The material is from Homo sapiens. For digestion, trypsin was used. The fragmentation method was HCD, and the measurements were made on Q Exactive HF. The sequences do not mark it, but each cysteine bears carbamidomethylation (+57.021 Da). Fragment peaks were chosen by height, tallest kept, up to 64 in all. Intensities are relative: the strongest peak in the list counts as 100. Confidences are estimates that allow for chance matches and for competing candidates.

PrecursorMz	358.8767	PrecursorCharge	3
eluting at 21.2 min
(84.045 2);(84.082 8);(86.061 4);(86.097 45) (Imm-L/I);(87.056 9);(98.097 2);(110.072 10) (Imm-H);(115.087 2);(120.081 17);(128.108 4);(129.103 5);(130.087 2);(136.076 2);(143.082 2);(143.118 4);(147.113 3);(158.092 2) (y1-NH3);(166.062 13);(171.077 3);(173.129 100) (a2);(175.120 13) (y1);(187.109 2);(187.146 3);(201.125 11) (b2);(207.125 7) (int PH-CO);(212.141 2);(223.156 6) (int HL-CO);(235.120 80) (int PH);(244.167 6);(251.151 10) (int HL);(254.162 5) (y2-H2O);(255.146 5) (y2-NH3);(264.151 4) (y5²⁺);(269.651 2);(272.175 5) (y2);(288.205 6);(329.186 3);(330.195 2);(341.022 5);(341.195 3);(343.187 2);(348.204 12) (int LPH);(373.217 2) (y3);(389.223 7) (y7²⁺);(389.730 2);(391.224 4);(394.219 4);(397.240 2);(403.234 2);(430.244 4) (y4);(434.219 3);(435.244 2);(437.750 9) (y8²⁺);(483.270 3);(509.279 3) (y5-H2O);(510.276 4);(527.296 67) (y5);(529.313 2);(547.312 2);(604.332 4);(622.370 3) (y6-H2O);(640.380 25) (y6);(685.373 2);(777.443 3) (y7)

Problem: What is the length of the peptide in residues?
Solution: It contains 10 residues.

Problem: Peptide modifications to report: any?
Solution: Modifications to report: none.

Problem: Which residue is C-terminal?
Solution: It is arginine (R).

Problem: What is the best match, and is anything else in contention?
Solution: SLPHLPGTPR (0.99)